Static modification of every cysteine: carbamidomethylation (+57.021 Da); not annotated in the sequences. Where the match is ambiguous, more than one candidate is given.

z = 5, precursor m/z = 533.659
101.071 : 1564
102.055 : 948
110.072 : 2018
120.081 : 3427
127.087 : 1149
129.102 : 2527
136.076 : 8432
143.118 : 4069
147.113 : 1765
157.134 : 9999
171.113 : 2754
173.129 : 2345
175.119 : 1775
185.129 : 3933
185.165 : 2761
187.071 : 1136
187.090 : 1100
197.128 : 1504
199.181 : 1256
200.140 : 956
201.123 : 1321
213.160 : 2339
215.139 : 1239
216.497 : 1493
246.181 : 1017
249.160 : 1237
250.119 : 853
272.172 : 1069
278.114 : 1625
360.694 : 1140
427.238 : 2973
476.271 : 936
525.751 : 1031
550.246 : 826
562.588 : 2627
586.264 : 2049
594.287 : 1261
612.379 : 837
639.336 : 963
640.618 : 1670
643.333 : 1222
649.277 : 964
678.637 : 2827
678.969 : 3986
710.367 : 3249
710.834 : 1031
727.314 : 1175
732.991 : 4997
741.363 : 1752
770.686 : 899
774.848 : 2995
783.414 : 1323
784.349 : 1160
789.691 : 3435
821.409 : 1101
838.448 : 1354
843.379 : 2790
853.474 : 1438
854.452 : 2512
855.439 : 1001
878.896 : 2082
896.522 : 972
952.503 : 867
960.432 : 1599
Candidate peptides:
1. AIIGLYNYAHEMTHGASDREYPR [99%]
Modified residues: none; Formula: C117H174N34O36S; Calculated monoisotopic mass: 2663.2551 Da; Share of listed intensity explained: 56%; Species: Homo sapiens; Neutral mass: 2663.259 Da; Residues the ladder does not order: A1-I2, E11-T13, G15-D18, R19-Y21
Identified fragments:
| m/z | ion |
|---|---|
| 175.119 | y1 |
| 272.172 | y2 |
| 360.694 | y5^2 |
| 525.751 | y9^2 |
| 594.287 | y10^2 |
| 774.848 | y13^2 |
| 843.379 | y14^2 |
| 562.588 | y14^3 |
| 878.896 | y15^2 |
| 586.264 | y15^3 |
| 960.432 | y16^2 |
| 640.618 | y16^3 |
| 678.637 | y17^3 |
| 732.991 | y18^3 |
| 770.686 | y19^3 |
| 789.691 | y20^3 |
| 185.129 | b2 |
| 157.134 | a2 |
| 143.118 | int. IG-CO |
| 171.113 | int. IG |
| 250.119 | int. YN-CO |
| 278.114 | int. YN |
| 102.055 | imm(E) |
| 110.072 | imm(H) |
| 136.076 | imm(Y) |
| 678.969 | y17^3 iso1 |

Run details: Derived from Homo sapiens. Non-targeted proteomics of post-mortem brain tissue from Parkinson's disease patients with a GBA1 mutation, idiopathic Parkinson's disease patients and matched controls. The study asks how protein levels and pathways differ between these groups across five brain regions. The sample: material: brain tissue; clinical group: idiopathic Parkinson's disease. Protease: trypsin. Instrument and fragmentation method: Q Exactive HF, HCD.